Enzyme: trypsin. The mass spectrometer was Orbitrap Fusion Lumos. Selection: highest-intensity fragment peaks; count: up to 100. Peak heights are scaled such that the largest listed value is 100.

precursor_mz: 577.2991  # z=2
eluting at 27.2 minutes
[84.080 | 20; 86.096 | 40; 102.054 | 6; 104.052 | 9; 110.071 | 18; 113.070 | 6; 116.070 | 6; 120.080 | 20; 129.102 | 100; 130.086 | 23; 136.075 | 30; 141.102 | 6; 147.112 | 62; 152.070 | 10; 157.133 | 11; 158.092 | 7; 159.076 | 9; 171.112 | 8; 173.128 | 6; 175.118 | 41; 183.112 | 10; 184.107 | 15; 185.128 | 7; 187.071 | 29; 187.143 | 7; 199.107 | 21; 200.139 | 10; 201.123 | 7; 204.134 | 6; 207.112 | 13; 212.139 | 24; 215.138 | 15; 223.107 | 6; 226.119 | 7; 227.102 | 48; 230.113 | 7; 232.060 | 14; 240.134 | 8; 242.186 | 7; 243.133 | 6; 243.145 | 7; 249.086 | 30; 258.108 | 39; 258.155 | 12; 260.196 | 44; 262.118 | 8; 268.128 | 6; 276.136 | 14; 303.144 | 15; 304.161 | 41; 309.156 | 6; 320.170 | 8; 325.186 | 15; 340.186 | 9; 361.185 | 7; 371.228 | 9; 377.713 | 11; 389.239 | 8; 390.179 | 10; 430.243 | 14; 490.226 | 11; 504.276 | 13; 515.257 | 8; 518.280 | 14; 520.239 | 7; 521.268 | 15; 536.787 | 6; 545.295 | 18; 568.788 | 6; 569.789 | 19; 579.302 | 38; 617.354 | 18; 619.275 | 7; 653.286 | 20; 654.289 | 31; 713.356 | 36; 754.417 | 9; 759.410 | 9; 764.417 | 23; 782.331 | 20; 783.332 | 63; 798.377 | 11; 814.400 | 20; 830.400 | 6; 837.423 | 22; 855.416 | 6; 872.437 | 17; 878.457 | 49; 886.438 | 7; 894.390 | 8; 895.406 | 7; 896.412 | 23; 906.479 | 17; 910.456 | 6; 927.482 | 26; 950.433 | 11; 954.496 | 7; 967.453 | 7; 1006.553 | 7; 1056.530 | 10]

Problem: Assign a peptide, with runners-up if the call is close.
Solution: M(ox)KNFVEELK
Est. probability: 0.99
Other candidates: -

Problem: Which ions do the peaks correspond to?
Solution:
y1	147.112
y2	260.196
y3	389.239
y4	518.280
y5	617.354
y6	764.417
y7	878.457
y8	1006.553
b2	276.136
b3	390.179
y1-H2O	129.102
y1-NH3	130.086
y2-H2O	242.186
y3-H2O	371.228
b2-CH4SO	212.139
b7-CH4SO	830.400
p-CH4SO++	545.295
p-NH3++	568.788
internal NFV	361.185
imm K-NH3	84.080
imm L/I	86.096
imm E	102.054
imm M	104.052
imm F	120.080
Likely interfering peptide: ADAIEYADER (2+), giving y1 175.118, b2 187.071, b3 258.108, y2 304.161, y4 490.226, y5 653.286, y6 782.331, y7 895.406